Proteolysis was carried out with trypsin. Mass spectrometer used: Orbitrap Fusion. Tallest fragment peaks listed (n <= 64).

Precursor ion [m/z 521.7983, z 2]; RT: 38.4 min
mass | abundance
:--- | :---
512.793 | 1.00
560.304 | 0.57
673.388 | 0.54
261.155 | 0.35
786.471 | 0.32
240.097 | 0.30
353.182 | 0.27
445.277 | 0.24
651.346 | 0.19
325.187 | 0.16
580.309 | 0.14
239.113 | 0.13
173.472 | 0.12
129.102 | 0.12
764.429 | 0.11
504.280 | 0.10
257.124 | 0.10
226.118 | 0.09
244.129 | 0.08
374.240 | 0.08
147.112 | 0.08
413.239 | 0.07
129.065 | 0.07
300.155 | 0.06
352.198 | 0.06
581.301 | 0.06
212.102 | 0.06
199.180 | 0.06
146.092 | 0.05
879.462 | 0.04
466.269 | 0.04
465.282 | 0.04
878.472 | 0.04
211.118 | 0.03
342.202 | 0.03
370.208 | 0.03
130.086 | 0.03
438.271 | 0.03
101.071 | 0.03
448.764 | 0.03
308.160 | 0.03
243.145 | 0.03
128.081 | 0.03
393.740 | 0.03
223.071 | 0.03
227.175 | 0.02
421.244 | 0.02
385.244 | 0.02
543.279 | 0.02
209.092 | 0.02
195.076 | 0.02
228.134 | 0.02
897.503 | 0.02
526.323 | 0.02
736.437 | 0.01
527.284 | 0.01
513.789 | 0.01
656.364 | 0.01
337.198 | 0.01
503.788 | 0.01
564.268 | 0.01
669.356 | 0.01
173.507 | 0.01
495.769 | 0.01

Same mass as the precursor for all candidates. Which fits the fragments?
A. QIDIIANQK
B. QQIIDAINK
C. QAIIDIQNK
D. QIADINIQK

Candidate B. Matched ions (b and y): 1 for A, 12 for B, 2 for C and 1 for D.

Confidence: 99%
Peak labels:
| m/z | ion |
|---|---|
| 147.112 | y1 |
| 261.155 | y2 |
| 374.240 | y3 |
| 445.277 | y4 |
| 560.304 | y5 |
| 673.388 | y6 |
| 337.198 | y6^2+ |
| 786.471 | y7 |
| 393.740 | y7^2+ |
| 257.124 | b2 |
| 370.208 | b3 |
| 669.356 | b6 |
| 129.102 | y1-H2O |
| 130.086 | y1-NH3 |
| 243.145 | y2-H2O |
| 244.129 | y2-NH3 |
| 543.279 | y5-NH3 |
| 656.364 | y6-NH3 |
| 897.503 | y8-NH3 |
| 448.764 | y8-H2O^2+ |
| 239.113 | b2-H2O |
| 240.097 | b2-NH3 |
| 352.198 | b3-H2O |
| 353.182 | b3-NH3 |
| 465.282 | b4-H2O |
| 466.269 | b4-NH3 |
| 580.309 | b5-H2O |
| 651.346 | b6-H2O |
| 764.429 | b7-H2O |
| 878.472 | b8-H2O |
| 879.462 | b8-NH3 |
| 101.071 | a1 |
| 512.793 | parent-H2O^2+ |
| 199.180 | int. II-CO |
| 227.175 | int. II |
| 228.134 | int. IN |
| 300.155 | int. IDA |
| 342.202 | int. IID |
| 413.239 | int. IIDA |